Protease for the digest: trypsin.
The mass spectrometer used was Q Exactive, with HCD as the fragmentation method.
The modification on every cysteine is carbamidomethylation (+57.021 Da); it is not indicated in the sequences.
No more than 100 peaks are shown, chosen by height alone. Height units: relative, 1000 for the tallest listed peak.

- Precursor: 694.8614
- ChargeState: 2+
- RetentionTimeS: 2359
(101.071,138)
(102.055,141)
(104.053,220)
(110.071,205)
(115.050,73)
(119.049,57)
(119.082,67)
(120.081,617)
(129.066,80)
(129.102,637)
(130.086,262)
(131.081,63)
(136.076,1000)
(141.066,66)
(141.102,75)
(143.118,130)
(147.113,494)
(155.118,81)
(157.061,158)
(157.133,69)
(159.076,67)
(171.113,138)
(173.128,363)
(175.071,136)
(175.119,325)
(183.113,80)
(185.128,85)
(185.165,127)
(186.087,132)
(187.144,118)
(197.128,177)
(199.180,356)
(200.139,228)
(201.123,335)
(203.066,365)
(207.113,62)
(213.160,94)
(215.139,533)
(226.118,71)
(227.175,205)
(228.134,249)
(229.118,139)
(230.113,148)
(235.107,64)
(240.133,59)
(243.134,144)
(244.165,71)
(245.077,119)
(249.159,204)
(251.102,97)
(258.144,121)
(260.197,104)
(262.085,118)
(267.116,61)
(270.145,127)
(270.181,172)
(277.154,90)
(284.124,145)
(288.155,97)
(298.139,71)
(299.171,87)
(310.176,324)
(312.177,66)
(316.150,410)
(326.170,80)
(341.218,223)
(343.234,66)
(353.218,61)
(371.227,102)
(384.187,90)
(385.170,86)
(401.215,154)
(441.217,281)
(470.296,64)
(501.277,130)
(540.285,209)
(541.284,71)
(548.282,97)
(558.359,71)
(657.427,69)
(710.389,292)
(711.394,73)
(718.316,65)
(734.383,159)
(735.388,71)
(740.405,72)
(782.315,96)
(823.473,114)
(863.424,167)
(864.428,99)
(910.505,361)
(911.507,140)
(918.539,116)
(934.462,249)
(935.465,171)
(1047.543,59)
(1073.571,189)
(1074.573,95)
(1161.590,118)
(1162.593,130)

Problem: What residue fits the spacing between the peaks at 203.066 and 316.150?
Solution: Measured gap 113.084 versus residue mass 113.084: a match to leucine or isoleucine (L/I).

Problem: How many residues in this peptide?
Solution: Number of residues: 12.

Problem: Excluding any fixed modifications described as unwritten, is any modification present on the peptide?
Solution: The answer is no.

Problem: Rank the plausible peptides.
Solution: SDLYSLGIVMYK - 99%

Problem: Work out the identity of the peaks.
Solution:
104.05	immonium M
129.10	y1-H2O
130.09	y1-NH3
136.08	immonium Y
147.11	y1
175.07	a2
203.07	b2
240.13	internal SLG-H2O
258.14	internal SLG
270.18	internal GIV
288.16	a3
298.14	b3-H2O
310.18	y2
316.15	b3
371.23	internal SLGI
441.22	y3
540.29	y4
541.28	y4 M+1
710.39	y6
711.39	y6 M+1
823.47	y7
910.51	y8
911.51	y8 M+1
1073.57	y9
1074.57	y9 M+1

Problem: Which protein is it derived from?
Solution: Serine/threonine protein kinase (Cthe_0634, A3DD40, Acetivibrio thermocellus), residues 222 to 233.

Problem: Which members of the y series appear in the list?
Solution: y1, y2, y3, y4, y6, y7, y8 and y9.

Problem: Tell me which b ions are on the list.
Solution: b2 and b3.